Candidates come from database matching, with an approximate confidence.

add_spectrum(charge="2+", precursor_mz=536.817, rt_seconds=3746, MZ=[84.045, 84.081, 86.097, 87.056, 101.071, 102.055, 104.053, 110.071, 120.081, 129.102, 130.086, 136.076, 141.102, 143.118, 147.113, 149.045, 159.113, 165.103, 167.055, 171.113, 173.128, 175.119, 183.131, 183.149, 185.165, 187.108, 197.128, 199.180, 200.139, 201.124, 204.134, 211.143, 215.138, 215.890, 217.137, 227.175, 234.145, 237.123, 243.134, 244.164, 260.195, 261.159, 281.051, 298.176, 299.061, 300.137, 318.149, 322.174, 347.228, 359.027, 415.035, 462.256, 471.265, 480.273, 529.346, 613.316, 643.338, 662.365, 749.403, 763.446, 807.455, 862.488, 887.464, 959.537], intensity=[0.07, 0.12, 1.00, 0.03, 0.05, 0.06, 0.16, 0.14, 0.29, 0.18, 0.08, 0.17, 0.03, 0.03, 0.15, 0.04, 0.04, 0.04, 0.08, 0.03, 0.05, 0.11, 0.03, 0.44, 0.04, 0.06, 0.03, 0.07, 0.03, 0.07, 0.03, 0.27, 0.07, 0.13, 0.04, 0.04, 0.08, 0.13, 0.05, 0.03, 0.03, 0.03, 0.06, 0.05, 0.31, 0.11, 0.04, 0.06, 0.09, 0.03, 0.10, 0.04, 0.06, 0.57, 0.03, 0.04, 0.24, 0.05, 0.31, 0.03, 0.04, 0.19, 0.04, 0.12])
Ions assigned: 84.08: immonium K-NH3; 86.10: immonium L/I; 129.10: y1-H2O; 130.09: y1-NH3; 147.11: y1; 173.13: int LS-CO; 183.15: a2; 201.12: int LS; 211.14: b2; 234.15: y2; 298.18: int PLS; 347.23: y3; 462.26: y4; 471.27: y9-H2O++; 480.27: y9++; 613.32: int PLSSLD; 662.37: y6; 749.40: y7; 862.49: y8; 959.54: y9
Candidate peptides:
1. IPLSSLDLSK, 0.99
Modified residues: none
Molecular formula: C48H85N11O16
Matched intensity: 55%
Cleavages seen: 8 of 9
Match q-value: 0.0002
Precursor neutral mass: 1071.619 Da

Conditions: Enzyme used for proteolysis: trypsin. Fragmentation by HCD; spectra measured on Q Exactive HF-X.